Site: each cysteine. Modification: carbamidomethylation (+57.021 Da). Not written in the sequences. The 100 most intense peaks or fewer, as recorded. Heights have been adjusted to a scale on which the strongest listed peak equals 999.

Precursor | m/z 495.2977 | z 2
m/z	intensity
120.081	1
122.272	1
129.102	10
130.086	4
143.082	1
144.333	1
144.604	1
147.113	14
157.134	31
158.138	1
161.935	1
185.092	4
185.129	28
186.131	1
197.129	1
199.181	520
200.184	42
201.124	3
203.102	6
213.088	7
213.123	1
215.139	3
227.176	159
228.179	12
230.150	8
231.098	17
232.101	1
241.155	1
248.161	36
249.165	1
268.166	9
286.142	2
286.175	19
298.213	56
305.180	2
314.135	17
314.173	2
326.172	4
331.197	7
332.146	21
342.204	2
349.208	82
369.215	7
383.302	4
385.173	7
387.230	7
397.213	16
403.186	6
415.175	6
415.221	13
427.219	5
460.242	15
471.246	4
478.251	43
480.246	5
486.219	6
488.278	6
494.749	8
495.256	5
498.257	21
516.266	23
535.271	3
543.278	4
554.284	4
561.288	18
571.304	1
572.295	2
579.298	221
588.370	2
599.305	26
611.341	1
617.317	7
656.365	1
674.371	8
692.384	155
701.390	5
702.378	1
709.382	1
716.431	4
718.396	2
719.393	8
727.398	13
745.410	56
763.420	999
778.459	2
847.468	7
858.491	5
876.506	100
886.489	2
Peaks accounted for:
| m/z | ion |
|---|---|
| 129.10 | y1-H2O |
| 130.09 | y1-NH3 |
| 147.11 | y1 |
| 157.13 | int(IA-CO) |
| 158.14 | int(IA-CO) 13C |
| 185.09 | int(TT-H2O) |
| 185.13 | int(IA) |
| 186.13 | int(IA) 13C |
| 197.13 | int(IT-H2O) |
| 199.18 | a2 |
| 200.18 | a2 13C |
| 203.10 | int(TT) |
| 213.09 | int(TE-H2O) |
| 215.14 | int(IT) |
| 227.18 | b2 |
| 228.18 | b2 13C |
| 230.15 | y2-H2O |
| 231.10 | int(TE) |
| 232.10 | int(TE) 13C |
| 248.16 | y2 |
| 249.17 | y2 13C |
| 268.17 | int(AIT-H2O) |
| 286.18 | int(AIT) |
| 298.21 | b3 |
| 314.14 | int(TET-H2O) |
| 331.20 | y3-H2O |
| 332.15 | int(TET) |
| 349.21 | y3 |
| 415.22 | int(AITE) |
| 460.24 | y4-H2O |
| 478.25 | y4 |
| 561.29 | y5-H2O |
| 579.30 | y5 |
| 674.37 | y6-H2O |
| 692.38 | y6 |
| 745.41 | y7-H2O |
| 763.42 | y7 |
| 858.49 | y8-H2O |
| 876.51 | y8 |
Potential peptides:
1) LIAITETTK - firm
Modifications: none | Calculated monoisotopic mass: 988.5805 Da | Precursor mass error: +0.4 ppm | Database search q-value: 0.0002 | Measured neutral mass: 988.581 Da

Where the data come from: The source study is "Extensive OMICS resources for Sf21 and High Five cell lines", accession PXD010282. The study's record names Spodoptera frugiperda and Trichoplusia ni. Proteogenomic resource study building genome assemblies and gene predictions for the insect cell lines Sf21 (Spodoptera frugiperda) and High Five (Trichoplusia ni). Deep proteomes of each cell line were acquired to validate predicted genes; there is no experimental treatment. The enzyme used for digestion was trypsin. Peaks come from MaxQuant's processed lists, in which most multiply charged fragments are given as 1+.